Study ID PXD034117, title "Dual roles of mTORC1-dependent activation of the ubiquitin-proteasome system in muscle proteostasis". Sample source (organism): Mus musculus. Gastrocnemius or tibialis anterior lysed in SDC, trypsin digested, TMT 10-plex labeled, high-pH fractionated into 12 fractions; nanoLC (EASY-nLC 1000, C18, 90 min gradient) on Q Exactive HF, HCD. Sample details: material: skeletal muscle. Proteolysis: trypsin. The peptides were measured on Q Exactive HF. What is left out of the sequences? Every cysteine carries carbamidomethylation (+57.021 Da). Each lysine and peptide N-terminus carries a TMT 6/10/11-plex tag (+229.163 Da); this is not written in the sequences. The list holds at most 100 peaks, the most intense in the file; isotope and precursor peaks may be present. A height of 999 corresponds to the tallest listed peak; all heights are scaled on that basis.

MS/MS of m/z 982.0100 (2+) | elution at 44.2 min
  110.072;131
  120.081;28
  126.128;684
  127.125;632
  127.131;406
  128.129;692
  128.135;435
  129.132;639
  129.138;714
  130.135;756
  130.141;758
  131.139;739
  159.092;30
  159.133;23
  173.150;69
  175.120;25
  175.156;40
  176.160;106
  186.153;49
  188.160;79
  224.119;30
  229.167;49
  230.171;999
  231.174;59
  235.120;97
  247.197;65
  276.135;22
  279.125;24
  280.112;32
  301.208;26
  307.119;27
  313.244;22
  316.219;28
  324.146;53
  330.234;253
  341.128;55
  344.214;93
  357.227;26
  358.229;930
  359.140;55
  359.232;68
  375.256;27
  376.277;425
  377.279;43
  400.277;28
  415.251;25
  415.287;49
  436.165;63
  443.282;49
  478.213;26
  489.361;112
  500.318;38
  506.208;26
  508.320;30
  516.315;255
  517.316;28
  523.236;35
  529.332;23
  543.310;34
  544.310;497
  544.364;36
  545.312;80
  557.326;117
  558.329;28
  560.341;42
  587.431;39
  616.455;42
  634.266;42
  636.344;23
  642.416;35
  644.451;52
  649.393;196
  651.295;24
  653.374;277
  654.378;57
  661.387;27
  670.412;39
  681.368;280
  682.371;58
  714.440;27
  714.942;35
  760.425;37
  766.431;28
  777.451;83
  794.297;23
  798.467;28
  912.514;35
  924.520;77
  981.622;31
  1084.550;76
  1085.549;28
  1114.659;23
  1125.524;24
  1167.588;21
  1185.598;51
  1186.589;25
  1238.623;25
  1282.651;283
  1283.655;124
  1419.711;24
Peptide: QWHPTCFQCIK, probability 99%
Modifications: only the fixed ones
Precursor mass error: +2.3 ppm
Intensity explained: 86%
From protein: LIM and cysteine-rich domains protein 1 (Lmcd1, Q8VEE1)
Precursor neutral mass: 1962.005 Da
Order not shown by the fragments: none
Annotated peaks:
376.28 → y1
489.36 → y2
649.39 → y3
777.45 → y4
924.52 → y5
1084.55 → y6
1185.60 → y7
1282.65 → y8
1419.71 → y9
358.23 → b1
544.31 → b2
681.37 → b3
760.43 → y4-17
1167.59 → y7-18
330.23 → a1
516.32 → a2
653.37 → a3
235.12 → int(HP)
276.14 → int(FQ)
324.15 → int(WH)
341.13 → int(PTC-18)
359.14 → int(PTC)
436.17 → int(CFQ)
506.21 → int(PTCF)
634.27 → int(PTCFQ)
794.30 → int(PTCFQC)
110.07 → H immonium
120.08 → F immonium
159.09 → W immonium
230.17 → cleaved tag
126.13 → reporter
127.13 → reporter
127.13 → reporter
128.13 → reporter
128.14 → reporter
129.13 → reporter
129.14 → reporter
130.14 → reporter
130.14 → reporter
131.14 → reporter
231.17 → cleaved tag+i
359.23 → b1+i
377.28 → y1+i
517.32 → a2+i
545.31 → b2+i
654.38 → a3+i
682.37 → b3+i
1085.55 → y6+i
1283.66 → y8+i